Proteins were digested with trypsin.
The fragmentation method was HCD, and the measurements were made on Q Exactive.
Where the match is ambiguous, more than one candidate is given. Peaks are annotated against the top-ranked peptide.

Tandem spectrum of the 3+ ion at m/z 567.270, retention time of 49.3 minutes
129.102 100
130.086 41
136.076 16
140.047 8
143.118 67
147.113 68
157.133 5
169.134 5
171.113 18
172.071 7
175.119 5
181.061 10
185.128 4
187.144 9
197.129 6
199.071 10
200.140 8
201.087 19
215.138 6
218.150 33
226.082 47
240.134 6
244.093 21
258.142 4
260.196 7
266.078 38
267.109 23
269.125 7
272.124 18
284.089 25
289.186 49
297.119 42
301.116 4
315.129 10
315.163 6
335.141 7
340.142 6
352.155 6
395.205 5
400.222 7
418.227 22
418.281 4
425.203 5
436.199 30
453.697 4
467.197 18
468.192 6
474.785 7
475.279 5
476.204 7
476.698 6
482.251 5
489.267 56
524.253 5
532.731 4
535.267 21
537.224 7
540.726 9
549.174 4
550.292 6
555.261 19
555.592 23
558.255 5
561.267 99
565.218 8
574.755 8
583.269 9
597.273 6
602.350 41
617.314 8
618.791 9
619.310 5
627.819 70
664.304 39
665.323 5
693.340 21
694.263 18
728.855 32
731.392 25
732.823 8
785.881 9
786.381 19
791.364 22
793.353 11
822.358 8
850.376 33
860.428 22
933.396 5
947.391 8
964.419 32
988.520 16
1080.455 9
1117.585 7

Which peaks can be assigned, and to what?
y1 +K (147.113), y2 +A (218.150), y3 +A (289.186), y4 +E (418.227), y5 +A (489.267), y6 +L (602.350), y7 +E (731.392), y8 +E (860.428), y9 +K (988.520), y10 +E (1117.585), y11(2+) +H (627.819), y12(2+) +M (693.340), y13(2+) +A (728.855), y14(2+) +N (785.881), y14(3+) (524.253), b2 +EN (244.093), b3 +A (315.129), y1-H2O (129.102), y1-NH3 (130.086), y2-H2O (200.140), y4-H2O (400.222), y10-H2O(2+) (550.292), y11-NH3(2+) (619.310), b2-H2O (226.082), b3-H2O (297.119), b5-H2O (565.218), b6-H2O (694.263), b7-H2O (822.358), b8-H2O(2+) (476.204), b8-NH3(2+) (476.698), b9-H2O(2+) (540.726), b10-H2O(2+) (597.273), b13-H2O(2+) (732.823), parent-H2O(3+) (561.267), int LA-CO (157.133), int LA (185.128), int AE (201.087), int EK-H2O (240.134), int EK (258.142), int HE (267.109), int AEA (272.124), int AMH (340.142), int HEK (395.205)

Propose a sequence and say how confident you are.
ENAMHEKEELAEAAK, near certain